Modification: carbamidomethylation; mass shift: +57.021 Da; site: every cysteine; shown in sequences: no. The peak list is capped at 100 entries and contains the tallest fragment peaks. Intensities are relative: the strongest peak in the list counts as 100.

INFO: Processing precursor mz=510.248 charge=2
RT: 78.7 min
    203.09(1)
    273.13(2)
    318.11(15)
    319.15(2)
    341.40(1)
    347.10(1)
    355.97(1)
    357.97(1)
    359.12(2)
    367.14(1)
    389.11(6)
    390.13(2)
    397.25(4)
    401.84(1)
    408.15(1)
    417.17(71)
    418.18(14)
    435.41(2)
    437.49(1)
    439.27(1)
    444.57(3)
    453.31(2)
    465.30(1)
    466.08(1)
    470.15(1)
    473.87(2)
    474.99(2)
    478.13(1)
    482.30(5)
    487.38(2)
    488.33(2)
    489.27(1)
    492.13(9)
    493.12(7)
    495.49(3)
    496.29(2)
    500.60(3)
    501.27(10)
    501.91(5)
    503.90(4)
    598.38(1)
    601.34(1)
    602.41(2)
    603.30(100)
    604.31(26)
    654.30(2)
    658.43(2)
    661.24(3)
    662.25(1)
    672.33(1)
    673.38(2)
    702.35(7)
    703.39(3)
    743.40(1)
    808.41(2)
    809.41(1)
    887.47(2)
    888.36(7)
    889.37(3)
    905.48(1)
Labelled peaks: 359.12 y4, 603.30 y6 +PM(+15.99), 702.35 y7 +V, 318.11 b3 +DAM, 417.17 b4 +V, 661.24 b6 +PM(+15.99), 888.36 b9 +GGL, 389.11 a4, 501.27 p-H2O 2+, 418.18 b4 M+1, 604.31 y6 M+1, 662.25 b6 M+1, 703.39 y7 M+1, 889.37 b9 M+1
Putative peptide: DAMVPM(+15.99)GGLL - 75%
Observed mass: 1018.481 Da

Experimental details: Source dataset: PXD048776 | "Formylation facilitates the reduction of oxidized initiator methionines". The specimen is from Escherichia coli. Recorded for this sample: method: C18 nanoLC, Orbitrap Fusion Lumos, positive mode, DDA CID. Proteolysis was carried out with trypsin. Acquired with CID fragmentation. Fragments were measured at unit resolution, so match them within 0.5 m/z.